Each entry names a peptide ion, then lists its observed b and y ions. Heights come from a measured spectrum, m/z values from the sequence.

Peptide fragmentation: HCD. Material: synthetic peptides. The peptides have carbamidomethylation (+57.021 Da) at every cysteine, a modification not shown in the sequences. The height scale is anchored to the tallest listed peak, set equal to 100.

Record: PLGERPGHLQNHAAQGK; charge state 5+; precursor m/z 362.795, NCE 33
147.113	36	y1
204.134	100	y2
211.144	21	b2
277.158	5	b5^2
282.152	7	b8^3
306.167	17	y6^2
332.193	30	y3
354.195	12	b7^2
400.548	10	b11^3
403.230	71	y4
422.725	52	b8^2
446.234	16	b12^3
469.913	5	b13^3
474.267	45	y5
479.267	13	b9^2
483.759	8	y9^2
533.941	41	y15^3
536.278	4	b15^3
543.296	26	b10^2
552.289	17	y10^2
553.309	11	b5
600.318	41	b11^2
611.326	27	y6
629.326	8	y12^2
668.847	7	b12^2
707.377	9	y13^2
707.383	9	b7
725.369	10	y7
844.442	14	b8
957.526	7	b9
1103.570	7	y10

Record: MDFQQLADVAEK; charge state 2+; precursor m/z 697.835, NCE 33
147.113	24	y1
247.075	100	b2
276.155	8	y2
347.193	52	y3
394.143	35	b3
446.261	45	y4
501.267	3	y9^2
522.202	18	b4
561.288	39	y5
574.801	4	y10^2
632.314	89	y11^2
632.325	89	y6
650.260	11	b5
745.409	85	y7
763.344	5	b6
834.381	2	b7
873.468	66	y8
949.408	2	b8
1001.526	21	y9
1148.595	12	y10
1263.622	11	y11

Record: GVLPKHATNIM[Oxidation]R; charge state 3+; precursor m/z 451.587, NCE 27
157.097	22	b2
175.119	2	y1
218.123	1	y3^2
270.181	6	b3
275.144	1	y4^2
316.698	3	b6^2
322.154	2	y2
325.668	1	y5^2
352.216	2	b7^2
361.187	1	y6^2
402.740	1	b8^2
429.716	26	y7^2
435.238	3	y3
459.761	1	b9^2
493.764	10	y8^2
516.303	1	b10^2
542.290	100	y9^2
549.281	9	y4
589.821	5	b11^2
598.832	52	y10^2
650.329	8	y5
721.366	9	y6
804.473	1	b8
858.425	11	y7
986.520	1	y8
1083.573	1	y9

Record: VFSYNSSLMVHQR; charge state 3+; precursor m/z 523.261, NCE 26
175.119	2	y1
220.622	1	y3^2
247.144	17	b2
270.156	1	y4^2
303.178	4	y2
334.176	3	b3
335.676	1	y5^2
392.218	1	y6^2
435.734	1	y7^2
440.236	9	y3
479.250	4	y8^2
536.272	15	y9^2
539.305	7	y4
611.282	1	b5
617.803	15	y10^2
661.320	100	y11^2
670.345	9	y5
698.314	1	b6
734.854	27	y12^2
783.429	4	y6
785.346	1	b7
870.461	4	y7
898.430	1	b8
957.493	4	y8
1029.471	1	b9
1071.536	3	y9
1234.600	1	y10

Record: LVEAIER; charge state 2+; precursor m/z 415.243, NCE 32
175.119	43	y1
213.160	5	b2
304.162	13	y2
342.202	10	b3
413.239	2	b4
417.246	46	y3
488.283	100	y4
716.394	100	y6

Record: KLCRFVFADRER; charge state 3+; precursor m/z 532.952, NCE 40
175.119	100	y1
230.635	55	y3^2
242.186	6	b2
288.148	3	y4^2
304.162	19	y2
323.667	7	y5^2
353.197	2	b5^2
397.201	7	y6^2
446.735	4	y7^2
460.263	12	y3
476.265	2	b7^2
520.270	14	y8^2
646.327	7	y5
647.348	9	b10^2
678.336	4	y10^2
711.869	3	b11^2
734.878	3	y11^2
793.395	6	y6
804.455	4	b6
1137.587	7	b9

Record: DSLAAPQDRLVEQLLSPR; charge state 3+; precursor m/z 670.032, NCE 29
175.119	1	y1
203.066	5	b2
272.172	2	y2
316.150	12	b3
359.204	7	y3
387.187	13	b4
458.225	6	b5
472.288	8	y4
534.278	1	b10^2
583.812	1	b11^2
585.372	3	y5
605.867	4	y10^2
648.333	1	b12^2
663.380	1	y11^2
712.362	1	b13^2
713.430	4	y6
727.410	2	y12^2
768.904	1	b14^2
775.936	100	y13^2
811.455	52	y14^2
825.446	1	b15^2
842.473	6	y7
846.973	61	y15^2
903.515	7	y16^2
941.541	1	y8
954.464	1	b9
1054.625	1	y9
1067.548	1	b10
1166.616	1	b11
1295.659	1	b12